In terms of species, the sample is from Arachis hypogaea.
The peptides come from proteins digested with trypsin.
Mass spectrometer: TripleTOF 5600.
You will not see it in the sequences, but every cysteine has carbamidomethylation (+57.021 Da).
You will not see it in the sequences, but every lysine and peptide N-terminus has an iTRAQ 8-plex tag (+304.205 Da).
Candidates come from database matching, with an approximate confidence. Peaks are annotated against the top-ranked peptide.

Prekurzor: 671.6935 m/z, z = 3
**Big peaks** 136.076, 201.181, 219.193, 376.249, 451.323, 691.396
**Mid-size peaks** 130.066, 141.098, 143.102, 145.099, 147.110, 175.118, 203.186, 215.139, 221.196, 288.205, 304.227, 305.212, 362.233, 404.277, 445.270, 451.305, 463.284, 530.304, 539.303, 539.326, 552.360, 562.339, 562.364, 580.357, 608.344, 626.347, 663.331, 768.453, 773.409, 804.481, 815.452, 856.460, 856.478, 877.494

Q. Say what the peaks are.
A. imm Y = 136.076, tag ion = 305.212, b1+ = 376.249, y1+ = 451.323, b2+ = 539.303, y2+ = 552.360, b3-H2O+ = 608.344, b3+ = 626.347, y4+ = 768.453, b4+ = 773.409, b5-H2O+ = 856.460

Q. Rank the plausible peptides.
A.
1. AYSFTLEEDTTK - confident

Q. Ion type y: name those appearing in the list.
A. y1, y2 and y4.

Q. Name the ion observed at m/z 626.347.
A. The ion b3+ gives the peak at m/z 626.347; it corresponds to the first 3 residues (AYS), charge 1+.